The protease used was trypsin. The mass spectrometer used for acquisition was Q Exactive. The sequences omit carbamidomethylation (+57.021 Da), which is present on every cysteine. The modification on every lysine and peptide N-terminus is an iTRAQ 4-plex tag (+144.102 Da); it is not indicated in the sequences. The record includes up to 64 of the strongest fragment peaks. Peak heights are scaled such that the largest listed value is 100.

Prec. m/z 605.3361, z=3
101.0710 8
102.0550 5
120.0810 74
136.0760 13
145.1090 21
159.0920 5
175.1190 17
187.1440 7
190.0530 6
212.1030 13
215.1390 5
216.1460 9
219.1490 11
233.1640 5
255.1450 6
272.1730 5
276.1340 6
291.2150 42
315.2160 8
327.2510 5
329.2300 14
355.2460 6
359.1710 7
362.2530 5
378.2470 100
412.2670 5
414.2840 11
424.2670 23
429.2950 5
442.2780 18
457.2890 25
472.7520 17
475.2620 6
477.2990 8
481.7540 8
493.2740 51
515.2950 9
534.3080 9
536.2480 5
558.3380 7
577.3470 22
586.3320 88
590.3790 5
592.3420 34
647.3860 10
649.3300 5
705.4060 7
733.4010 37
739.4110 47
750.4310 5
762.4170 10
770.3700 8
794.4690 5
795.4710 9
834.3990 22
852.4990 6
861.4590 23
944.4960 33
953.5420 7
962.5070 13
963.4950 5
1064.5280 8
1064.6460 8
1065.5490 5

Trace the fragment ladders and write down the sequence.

Neutral precursor mass: 1812.986 Da, from m/z 605.3361 at charge 3+.

Start at 19.018 (water plus a proton) and follow the y series from the C-terminus:
y1 291.2150: +272.1972 = K(+144.10)
y2 378.2470: +87.0320 = S
y3 493.2740: +115.0270 = D
y4 592.3420: +99.0680 = V
y5 739.4110: +147.0690 = F
y6 852.4990: +113.0880 = L/I
y7 953.5420: +101.0430 = T
Difference between MH+ and the last y ion: 860.45 = residues left unassigned

Beginning at a proton (1.007), read the b ions from the N-terminus:
b1 216.1460: +215.1387 = A with the terminal +144.10
b2 329.2300: +113.0840 = L/I
b3 457.2890: +128.0590 = Q
b4 586.3320: +129.0430 = E
b5 733.4010: +147.0690 = F
b6 861.4590: +128.0580 = Q
b7 962.5070: +101.0480 = T

The peptide that matches is AIQEFQTLFVDSK, with a calculated mass of 1812.987 Da. Caveat: nothing in these steps tells L from I.

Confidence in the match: near certain
Peak labels:
101.0710 Q immonium
102.0550 E immonium
120.0810 F immonium
145.1090 cleaved tag
187.1440 internal TL-CO
215.1390 internal TL
216.1460 b1
276.1340 internal FQ
291.2150 y1
329.2300 b2
378.2470 y2
429.2950 a3
457.2890 b3
475.2620 y3-H2O
493.2740 y3
558.3380 a4
586.3320 b4
592.3420 y4
705.4060 a5
733.4010 b5
739.4110 y5
852.4990 y6
861.4590 b6
944.4960 b7-H2O
953.5420 y7
962.5070 b7